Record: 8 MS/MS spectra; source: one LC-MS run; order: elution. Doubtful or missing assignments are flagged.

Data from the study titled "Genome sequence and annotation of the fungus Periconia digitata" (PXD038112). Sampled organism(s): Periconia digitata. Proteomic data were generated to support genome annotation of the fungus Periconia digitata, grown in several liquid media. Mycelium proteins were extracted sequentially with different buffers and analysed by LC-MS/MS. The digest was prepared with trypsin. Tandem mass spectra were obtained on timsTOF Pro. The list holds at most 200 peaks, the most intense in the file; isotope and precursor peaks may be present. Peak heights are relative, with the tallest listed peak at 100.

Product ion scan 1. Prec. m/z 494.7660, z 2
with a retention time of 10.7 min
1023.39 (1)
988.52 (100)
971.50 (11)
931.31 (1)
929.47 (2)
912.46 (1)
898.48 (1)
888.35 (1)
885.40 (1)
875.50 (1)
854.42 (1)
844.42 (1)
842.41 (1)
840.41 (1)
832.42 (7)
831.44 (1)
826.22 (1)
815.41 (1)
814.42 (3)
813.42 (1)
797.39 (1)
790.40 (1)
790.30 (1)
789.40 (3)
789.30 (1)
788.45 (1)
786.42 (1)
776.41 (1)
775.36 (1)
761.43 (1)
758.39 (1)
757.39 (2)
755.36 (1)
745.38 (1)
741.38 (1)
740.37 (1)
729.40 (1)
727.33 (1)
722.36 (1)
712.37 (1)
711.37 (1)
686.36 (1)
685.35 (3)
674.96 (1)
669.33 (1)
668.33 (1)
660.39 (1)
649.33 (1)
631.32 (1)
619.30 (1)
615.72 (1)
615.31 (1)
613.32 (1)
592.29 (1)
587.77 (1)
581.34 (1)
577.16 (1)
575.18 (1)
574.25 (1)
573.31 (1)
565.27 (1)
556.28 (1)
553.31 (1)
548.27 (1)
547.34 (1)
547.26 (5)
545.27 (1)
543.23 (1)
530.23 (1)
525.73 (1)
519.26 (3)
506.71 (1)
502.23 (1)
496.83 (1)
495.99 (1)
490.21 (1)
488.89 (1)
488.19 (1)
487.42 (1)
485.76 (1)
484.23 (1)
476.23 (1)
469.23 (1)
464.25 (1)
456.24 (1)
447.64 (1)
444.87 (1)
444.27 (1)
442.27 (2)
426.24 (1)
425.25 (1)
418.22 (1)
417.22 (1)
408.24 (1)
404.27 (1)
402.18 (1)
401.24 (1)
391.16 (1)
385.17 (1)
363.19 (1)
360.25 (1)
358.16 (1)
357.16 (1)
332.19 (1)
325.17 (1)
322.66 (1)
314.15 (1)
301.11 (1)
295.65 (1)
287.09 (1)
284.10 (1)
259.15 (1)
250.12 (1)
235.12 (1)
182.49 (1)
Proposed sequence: RFNEPLGR
Confidence in the match: 0.98
Other candidates: none found
Modified residues: none | Residues whose order the peaks leave open: none
Peak identities: 314.15 is b5-NH3^2 | 322.66 is b5^2 | 418.22 is b3 | 425.25 is y4-NH3 | 442.27 is y4 | 485.76 is precursor-H2O^2 | 519.26 is a4 | 530.23 is b4-NH3 | 547.26 is b4 | 548.27 is b4 iso1 | 668.33 is y6-NH3 | 669.33 is y6-NH3 iso1 | 685.35 is y6 | 686.36 is y6 iso1 | 729.40 is a6 | 740.37 is b6-NH3 | 741.38 is b6-NH3 iso1 | 757.39 is b6 | 758.39 is b6 iso1 | 786.42 is a7 | 797.39 is b7-NH3 | 814.42 is b7 | 832.42 is y7 | 988.52 is precursor

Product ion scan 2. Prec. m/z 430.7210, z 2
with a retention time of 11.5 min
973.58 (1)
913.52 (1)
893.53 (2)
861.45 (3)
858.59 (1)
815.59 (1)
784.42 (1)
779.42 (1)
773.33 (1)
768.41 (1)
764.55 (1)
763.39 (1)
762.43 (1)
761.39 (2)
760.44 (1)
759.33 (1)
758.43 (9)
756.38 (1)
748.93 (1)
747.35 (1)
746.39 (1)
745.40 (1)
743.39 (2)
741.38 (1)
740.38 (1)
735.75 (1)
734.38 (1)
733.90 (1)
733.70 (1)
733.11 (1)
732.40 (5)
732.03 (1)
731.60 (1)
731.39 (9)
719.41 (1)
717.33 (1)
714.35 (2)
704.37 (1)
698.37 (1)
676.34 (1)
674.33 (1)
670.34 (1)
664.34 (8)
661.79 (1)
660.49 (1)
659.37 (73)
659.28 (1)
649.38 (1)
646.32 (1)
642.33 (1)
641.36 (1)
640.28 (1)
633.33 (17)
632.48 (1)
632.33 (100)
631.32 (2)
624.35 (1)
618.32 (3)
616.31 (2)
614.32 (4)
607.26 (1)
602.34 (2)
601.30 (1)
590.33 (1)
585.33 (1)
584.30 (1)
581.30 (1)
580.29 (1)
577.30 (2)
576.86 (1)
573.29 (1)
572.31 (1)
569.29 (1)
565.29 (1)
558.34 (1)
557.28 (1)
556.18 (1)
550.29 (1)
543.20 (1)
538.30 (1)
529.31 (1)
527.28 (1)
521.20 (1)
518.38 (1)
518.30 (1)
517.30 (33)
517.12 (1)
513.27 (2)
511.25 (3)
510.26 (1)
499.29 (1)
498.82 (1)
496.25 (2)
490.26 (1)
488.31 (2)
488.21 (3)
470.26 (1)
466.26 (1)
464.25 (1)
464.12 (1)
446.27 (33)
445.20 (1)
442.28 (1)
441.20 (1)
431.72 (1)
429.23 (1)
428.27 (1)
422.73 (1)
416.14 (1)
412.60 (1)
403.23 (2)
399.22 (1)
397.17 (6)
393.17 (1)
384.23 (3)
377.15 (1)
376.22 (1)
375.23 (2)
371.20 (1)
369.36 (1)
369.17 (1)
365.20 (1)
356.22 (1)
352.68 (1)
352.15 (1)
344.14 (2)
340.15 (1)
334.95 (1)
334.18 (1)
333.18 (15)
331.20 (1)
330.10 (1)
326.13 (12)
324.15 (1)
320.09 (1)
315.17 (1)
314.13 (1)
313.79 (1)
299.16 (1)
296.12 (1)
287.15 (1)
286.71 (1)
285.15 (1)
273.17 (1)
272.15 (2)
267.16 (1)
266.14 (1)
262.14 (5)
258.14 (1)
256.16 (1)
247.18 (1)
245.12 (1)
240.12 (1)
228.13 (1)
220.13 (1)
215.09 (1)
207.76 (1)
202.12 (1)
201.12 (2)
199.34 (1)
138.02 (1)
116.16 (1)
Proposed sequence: EVDALASR
Confidence in the match: 0.95
Other candidates: none found
Modified residues: none | Residues whose order the peaks leave open: S7-R8
Peak identities: 201.12 is a2 | 245.12 is y2-NH3 | 262.14 is y2 | 315.17 is y3-H2O | 326.13 is b3-H2O | 333.18 is y3 | 344.14 is b3 | 397.17 is b4-H2O | 399.22 is internal VDAL | 446.27 is y4 | 499.29 is y5-H2O | 510.26 is b5-H2O | 517.30 is y5 | 518.30 is y5 iso1 | 614.32 is y6-H2O | 632.33 is y6 | 633.33 is y6 iso1 | 731.39 is y7 | 732.40 is y7 iso1
Apparently also in the isolation window: TVGNLVEK (2+, m/z 430.24): 258.14 is b3 | 602.34 is y5 | 659.37 is y6 | 758.43 is y7

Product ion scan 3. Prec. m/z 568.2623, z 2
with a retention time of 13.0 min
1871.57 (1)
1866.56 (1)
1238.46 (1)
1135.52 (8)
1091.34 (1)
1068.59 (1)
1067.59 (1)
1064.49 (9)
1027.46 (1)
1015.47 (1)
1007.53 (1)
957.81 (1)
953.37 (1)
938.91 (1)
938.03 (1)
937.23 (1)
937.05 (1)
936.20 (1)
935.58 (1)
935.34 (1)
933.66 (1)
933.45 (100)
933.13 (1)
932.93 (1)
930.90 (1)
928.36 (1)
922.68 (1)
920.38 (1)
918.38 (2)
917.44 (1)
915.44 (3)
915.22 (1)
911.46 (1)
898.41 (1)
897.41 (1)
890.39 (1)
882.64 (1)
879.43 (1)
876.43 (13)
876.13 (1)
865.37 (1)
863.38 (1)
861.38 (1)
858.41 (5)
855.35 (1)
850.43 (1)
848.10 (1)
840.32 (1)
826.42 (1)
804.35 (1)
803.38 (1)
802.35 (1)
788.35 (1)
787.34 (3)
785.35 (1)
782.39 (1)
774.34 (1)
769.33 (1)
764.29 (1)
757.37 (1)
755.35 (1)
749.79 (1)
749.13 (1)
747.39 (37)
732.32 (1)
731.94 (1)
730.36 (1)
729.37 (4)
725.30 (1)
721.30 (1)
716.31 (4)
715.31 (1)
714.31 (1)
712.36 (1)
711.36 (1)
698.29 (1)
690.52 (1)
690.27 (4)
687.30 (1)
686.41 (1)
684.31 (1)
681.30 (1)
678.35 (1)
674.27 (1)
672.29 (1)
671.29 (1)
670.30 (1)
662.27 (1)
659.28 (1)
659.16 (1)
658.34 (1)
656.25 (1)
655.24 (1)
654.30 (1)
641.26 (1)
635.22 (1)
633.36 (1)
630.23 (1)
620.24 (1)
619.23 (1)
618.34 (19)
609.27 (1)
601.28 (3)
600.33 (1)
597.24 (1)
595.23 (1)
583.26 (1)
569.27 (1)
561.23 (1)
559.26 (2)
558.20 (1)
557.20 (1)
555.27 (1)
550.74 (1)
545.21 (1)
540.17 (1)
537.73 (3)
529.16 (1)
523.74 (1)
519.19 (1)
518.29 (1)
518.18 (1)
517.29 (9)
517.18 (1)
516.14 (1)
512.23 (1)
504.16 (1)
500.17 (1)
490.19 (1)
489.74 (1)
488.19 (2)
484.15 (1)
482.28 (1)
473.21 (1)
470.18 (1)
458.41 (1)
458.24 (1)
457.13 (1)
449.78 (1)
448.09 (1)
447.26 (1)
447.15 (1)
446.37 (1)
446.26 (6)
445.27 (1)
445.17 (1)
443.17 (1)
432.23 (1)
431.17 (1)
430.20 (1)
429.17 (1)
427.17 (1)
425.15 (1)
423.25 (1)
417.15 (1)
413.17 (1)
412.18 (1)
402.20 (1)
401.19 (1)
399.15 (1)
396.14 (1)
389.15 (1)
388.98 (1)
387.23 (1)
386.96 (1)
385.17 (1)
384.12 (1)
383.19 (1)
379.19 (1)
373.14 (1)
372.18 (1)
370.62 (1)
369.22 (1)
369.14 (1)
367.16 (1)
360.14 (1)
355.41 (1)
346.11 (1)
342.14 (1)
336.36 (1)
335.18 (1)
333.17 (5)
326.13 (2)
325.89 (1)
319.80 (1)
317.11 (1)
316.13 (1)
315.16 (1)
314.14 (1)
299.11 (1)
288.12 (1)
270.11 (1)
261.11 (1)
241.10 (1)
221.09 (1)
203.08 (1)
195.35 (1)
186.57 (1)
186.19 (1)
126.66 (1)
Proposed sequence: unknown

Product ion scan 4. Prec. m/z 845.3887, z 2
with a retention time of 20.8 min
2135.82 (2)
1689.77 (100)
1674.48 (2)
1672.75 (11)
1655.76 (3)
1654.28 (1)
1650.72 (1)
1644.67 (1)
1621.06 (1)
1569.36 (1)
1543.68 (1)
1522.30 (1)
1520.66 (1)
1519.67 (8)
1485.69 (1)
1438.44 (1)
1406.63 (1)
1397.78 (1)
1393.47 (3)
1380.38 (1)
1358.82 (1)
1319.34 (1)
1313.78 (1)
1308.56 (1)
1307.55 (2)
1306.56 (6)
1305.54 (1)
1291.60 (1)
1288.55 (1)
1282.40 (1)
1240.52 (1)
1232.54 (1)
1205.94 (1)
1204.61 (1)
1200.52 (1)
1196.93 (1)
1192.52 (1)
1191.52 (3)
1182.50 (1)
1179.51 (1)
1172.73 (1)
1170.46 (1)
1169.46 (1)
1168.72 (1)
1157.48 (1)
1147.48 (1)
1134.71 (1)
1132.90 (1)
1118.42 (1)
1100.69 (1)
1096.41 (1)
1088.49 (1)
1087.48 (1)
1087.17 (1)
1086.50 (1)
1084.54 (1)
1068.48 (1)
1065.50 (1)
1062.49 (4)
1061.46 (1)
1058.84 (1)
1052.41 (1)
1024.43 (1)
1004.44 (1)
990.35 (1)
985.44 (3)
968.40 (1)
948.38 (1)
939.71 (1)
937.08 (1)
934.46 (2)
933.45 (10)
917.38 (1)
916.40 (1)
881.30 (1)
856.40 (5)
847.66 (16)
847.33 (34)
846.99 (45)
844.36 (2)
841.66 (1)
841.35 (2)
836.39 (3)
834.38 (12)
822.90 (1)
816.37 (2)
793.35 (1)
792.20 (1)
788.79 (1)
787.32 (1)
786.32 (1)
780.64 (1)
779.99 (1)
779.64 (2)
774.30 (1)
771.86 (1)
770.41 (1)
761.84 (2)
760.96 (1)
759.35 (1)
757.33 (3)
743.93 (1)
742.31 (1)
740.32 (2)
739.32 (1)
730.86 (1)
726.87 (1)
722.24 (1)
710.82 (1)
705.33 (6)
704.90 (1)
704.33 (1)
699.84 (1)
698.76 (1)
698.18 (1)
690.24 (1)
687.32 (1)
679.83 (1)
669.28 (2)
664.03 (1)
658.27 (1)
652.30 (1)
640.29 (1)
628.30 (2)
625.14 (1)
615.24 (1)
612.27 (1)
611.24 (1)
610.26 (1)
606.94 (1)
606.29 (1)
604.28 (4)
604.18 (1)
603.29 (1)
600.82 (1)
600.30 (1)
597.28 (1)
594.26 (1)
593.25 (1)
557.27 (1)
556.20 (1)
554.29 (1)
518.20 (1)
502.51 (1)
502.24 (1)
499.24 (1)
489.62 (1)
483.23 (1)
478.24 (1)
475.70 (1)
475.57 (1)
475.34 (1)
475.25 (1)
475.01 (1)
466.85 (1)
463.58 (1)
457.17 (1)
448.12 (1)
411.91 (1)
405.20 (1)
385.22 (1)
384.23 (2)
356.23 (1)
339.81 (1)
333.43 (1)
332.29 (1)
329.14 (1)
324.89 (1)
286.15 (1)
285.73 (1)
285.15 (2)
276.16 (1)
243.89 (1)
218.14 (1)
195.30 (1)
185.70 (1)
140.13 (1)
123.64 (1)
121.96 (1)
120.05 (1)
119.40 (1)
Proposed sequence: GNEAKQDIM[+15.9949]STTNHK
Confidence in the match: 0.60
Other candidates: none found
Peak identities: 483.23 is b5-NH3 | 600.30 is y5 | 628.30 is b6 | 816.37 is y7-H2O | 834.38 is y7 | 836.39 is precursor-H2O^2 | 856.40 is b8 | 985.44 is b9-H2O | 1062.49 is y9 | 1191.52 is b11 | 1192.52 is b11 iso1 | 1406.63 is b13 | 1543.68 is b14 | 1689.77 is precursor

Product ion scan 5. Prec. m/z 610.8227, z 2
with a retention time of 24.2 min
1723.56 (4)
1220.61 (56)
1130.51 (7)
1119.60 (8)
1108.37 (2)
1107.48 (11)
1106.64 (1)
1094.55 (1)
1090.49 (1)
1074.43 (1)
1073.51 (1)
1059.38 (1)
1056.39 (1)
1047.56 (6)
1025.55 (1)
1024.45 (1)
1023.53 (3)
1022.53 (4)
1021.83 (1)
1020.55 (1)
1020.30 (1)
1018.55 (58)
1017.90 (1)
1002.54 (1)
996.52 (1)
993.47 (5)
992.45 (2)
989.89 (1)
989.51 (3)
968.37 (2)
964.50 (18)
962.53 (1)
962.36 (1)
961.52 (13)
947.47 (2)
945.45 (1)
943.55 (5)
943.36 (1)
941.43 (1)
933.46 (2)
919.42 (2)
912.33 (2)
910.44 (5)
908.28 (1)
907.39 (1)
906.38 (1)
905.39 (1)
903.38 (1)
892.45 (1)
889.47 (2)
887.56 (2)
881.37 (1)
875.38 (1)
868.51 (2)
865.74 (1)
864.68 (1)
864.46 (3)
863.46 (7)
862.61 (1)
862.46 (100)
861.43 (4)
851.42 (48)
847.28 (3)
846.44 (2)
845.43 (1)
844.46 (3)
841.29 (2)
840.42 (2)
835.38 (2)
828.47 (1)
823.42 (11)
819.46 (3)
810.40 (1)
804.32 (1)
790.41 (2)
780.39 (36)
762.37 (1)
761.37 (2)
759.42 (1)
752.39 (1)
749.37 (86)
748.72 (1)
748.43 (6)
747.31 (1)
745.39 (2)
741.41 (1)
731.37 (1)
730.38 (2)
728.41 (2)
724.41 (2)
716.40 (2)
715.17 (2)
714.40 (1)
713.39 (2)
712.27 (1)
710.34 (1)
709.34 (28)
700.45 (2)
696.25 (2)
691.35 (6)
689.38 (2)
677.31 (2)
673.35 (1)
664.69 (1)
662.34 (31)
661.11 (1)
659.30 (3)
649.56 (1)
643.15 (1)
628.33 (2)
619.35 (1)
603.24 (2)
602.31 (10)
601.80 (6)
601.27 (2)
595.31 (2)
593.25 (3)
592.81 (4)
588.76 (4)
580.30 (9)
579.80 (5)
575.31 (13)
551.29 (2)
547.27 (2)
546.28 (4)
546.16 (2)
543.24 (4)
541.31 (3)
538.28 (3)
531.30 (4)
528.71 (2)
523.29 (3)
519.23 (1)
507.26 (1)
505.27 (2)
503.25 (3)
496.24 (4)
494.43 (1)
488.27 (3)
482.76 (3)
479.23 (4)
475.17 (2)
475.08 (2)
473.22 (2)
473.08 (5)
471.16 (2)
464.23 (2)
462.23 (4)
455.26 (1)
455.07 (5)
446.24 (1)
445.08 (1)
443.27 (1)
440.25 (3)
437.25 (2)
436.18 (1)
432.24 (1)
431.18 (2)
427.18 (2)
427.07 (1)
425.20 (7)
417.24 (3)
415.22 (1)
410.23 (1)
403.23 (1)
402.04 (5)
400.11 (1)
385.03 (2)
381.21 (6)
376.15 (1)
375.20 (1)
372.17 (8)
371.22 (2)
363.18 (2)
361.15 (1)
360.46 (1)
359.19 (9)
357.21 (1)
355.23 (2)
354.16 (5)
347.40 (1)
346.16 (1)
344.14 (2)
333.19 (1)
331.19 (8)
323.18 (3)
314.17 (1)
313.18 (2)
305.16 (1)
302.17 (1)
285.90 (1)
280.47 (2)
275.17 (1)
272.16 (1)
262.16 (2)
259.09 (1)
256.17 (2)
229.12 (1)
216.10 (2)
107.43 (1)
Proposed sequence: no peptide assigned

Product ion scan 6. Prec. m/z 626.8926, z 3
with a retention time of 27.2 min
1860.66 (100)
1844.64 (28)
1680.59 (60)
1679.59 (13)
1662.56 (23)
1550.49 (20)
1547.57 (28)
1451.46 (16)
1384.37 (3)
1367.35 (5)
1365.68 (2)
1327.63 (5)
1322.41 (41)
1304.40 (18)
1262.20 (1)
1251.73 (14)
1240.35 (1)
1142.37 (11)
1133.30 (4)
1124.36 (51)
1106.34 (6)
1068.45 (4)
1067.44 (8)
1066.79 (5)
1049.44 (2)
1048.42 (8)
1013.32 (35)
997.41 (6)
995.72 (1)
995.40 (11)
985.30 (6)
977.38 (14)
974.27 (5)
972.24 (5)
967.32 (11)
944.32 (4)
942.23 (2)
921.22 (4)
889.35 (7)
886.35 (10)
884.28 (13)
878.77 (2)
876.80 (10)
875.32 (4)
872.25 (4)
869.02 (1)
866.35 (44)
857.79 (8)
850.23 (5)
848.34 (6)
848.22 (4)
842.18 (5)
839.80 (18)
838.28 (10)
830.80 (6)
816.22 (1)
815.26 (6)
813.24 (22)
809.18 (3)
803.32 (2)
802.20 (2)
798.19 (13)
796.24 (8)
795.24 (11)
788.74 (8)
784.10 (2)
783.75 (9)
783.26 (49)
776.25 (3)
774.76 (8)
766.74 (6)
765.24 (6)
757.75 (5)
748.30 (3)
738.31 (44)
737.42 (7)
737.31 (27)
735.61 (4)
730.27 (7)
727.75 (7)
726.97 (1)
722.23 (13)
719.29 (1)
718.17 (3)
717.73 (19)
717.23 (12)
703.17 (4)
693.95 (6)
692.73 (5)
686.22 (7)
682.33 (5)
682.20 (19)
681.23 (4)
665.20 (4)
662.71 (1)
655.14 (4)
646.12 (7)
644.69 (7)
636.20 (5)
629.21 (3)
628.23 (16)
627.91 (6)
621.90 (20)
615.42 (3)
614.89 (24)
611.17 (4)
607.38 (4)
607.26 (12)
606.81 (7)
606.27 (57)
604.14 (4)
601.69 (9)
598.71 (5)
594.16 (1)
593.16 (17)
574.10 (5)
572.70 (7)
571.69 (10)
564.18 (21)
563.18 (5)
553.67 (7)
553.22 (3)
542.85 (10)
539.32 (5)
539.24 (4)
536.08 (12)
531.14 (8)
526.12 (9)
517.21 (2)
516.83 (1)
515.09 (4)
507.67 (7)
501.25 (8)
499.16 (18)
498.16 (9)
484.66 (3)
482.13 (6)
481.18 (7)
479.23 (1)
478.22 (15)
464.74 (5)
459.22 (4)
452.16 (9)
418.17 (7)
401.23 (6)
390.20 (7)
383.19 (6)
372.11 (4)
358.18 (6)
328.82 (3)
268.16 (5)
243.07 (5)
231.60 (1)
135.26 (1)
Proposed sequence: no confident match

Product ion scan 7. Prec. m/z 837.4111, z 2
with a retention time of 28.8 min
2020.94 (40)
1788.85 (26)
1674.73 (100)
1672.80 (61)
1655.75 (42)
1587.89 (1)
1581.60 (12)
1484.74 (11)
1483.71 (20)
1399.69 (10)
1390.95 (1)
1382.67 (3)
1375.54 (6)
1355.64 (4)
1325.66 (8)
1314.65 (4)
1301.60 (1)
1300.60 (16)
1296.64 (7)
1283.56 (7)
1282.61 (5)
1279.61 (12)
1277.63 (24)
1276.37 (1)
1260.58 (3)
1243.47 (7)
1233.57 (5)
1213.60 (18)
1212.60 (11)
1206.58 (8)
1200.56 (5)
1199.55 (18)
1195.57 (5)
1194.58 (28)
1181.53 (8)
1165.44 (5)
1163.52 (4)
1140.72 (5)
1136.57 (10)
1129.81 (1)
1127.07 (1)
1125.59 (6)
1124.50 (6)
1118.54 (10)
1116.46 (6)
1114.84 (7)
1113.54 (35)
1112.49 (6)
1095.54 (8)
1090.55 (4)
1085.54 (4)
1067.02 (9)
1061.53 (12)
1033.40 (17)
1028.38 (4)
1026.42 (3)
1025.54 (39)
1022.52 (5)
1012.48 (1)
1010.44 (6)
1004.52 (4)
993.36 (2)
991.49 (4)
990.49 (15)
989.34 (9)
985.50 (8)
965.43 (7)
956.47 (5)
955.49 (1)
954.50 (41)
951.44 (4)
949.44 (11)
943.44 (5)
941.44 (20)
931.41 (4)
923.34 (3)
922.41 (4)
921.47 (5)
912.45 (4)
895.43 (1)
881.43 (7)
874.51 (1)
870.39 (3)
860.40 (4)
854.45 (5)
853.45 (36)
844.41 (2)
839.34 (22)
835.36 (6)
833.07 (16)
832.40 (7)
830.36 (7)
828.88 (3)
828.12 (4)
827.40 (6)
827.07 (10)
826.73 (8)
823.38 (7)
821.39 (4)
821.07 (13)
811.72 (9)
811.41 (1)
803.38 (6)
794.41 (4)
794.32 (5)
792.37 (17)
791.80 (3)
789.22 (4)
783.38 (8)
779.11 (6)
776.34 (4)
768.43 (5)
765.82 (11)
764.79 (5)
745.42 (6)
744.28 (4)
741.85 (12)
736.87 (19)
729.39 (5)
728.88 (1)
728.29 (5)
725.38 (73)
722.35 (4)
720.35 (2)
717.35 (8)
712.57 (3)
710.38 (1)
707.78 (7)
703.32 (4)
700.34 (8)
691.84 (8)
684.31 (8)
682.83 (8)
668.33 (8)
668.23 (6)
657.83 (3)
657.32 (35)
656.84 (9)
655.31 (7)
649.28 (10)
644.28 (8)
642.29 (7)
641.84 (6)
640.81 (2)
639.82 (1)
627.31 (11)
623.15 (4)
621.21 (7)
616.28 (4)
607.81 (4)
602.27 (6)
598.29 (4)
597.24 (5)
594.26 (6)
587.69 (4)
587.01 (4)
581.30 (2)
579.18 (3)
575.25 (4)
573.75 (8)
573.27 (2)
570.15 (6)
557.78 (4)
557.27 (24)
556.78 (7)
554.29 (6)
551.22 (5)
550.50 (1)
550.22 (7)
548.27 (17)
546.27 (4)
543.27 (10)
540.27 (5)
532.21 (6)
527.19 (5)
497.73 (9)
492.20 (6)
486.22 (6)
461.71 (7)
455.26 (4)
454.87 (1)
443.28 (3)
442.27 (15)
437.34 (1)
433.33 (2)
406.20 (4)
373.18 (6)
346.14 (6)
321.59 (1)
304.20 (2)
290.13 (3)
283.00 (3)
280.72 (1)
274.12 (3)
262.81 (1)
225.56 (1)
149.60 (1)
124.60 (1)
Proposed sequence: FESWVATQPDAPAVR
Confidence in the match: 0.90
Other candidates: none found
Modified residues: none | Residues whose order the peaks leave open: F1-W4, P9-A11, P12-R15
Peak identities: 346.14 is b3-H2O | 442.27 is y4 | 443.28 is y4 iso1 | 532.21 is b4-H2O | 550.22 is b4 | 551.22 is b4 iso1 | 554.29 is y11-NH3^2 | 725.38 is y7 | 803.38 is b7-H2O | 821.39 is b7 | 853.45 is y8 | 931.41 is b8-H2O | 949.44 is b8 | 954.50 is y9 | 955.49 is y9 iso1 | 1025.54 is y10
Apparently also in the isolation window: VPDPSTLTSNTVTSTANTDAASYAK (3+, m/z 838.07): 1113.54 is b11 | 1199.55 is y12 | 1212.60 is b12 | 1300.60 is y13

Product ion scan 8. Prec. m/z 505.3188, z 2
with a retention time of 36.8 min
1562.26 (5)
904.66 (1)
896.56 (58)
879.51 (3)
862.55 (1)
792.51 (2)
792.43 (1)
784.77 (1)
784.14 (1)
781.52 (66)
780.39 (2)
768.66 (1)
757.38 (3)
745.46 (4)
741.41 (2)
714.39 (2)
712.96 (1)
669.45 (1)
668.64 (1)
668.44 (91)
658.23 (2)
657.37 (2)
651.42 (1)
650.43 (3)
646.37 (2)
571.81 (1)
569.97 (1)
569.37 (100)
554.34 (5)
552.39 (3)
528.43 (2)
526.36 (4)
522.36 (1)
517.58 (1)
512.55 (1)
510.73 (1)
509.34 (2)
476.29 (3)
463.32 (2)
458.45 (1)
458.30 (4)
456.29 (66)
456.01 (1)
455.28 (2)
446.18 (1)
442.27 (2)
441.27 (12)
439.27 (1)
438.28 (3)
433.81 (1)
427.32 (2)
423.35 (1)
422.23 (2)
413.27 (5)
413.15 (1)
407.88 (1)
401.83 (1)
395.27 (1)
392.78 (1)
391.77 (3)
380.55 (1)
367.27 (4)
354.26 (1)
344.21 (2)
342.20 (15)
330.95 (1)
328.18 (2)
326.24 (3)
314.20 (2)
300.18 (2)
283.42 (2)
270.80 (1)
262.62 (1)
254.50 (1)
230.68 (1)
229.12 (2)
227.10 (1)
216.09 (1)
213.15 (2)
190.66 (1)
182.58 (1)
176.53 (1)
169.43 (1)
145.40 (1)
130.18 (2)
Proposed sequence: none found